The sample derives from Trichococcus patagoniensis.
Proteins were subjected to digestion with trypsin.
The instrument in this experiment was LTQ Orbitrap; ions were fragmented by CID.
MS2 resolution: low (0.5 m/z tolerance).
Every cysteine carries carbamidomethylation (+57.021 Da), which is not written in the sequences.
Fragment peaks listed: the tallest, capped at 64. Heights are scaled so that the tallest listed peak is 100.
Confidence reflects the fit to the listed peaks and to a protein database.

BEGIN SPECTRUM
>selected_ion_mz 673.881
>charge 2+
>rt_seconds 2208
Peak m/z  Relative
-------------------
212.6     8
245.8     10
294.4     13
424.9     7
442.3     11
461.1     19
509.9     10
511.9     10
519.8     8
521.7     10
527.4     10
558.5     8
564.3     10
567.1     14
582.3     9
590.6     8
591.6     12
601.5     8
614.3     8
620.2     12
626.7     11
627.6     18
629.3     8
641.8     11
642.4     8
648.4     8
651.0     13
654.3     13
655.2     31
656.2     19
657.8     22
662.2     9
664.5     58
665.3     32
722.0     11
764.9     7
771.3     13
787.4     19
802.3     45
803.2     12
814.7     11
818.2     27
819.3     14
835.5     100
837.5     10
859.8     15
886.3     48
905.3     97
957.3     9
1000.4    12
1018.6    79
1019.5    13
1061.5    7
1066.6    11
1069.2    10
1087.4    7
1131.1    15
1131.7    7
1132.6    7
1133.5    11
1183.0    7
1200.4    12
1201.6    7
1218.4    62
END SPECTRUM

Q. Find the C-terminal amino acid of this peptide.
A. Lysine, i.e. K.

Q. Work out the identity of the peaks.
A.
* 461.1 = y4
* 818.2 = y7 +EID
* 905.3 = y8 +S
* 1018.6 = y9 +L
* 1218.4 = y11 +SI
* 442.3 = b4
* 771.3 = b7 +SEI
* 886.3 = b8 +D
* 1000.4 = b9 +N
* 1087.4 = b10 +S
* 1201.6 = y11-NH3
* 664.5 = parent-H2O^2
* 819.3 = y7+i
* 1019.5 = y9+i

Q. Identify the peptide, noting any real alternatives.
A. KSILSEIDNSLK (99%)